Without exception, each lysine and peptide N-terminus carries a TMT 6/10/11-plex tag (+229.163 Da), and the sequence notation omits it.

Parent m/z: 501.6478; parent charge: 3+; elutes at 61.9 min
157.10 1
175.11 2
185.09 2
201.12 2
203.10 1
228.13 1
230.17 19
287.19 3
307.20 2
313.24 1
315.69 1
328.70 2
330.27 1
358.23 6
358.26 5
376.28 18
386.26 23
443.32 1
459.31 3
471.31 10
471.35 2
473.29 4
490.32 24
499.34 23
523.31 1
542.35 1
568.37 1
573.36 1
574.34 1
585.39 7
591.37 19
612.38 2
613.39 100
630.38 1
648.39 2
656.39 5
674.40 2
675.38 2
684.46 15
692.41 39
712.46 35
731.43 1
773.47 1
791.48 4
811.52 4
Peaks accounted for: 175.11 [internal-TT-CO]; 185.09 [internal-TT-H2O]; 201.12 [internal-VT]; 203.10 [internal-TT]; 228.13 [internal-IN]; 230.17 [intact tag]; 287.19 [b_1]; 358.26 [a_2]; 376.28 [y_1]; 386.26 [b_2]; 471.35 [a_3]; 473.29 [y_2-NH3]; 490.32 [y_2]; 499.34 [b_3]; 573.36 [y_3-H2O]; 574.34 [y_3-NH3]; 585.39 [a_4]; 591.37 [y_3]; 613.39 [b_4]; 674.40 [y_4-H2O]; 675.38 [y_4-NH3]; 684.46 [a_5]; 692.41 [y_4]; 712.46 [b_5]; 773.47 [y_5-H2O]; 791.48 [y_5]; 811.52 [b_6]
Sequence: GVINVVTTNK (prob. 0.99)
PTMs: only the fixed ones; Mass error: -1.2 ppm; Matched intensity: 89%; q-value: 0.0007; From protein: Succinate-semialdehyde dehydrogenase (Ssadh, Q9VBP6); Protein positions: 225-234; Organism: Drosophila melanogaster; Precursor neutral mass: 1501.922 Da; Order not fixed by the main ion series: none

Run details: organism=Drosophila melanogaster. The digest was prepared with trypsin. The instrument was Orbitrap Fusion, and the fragmentation method was HCD.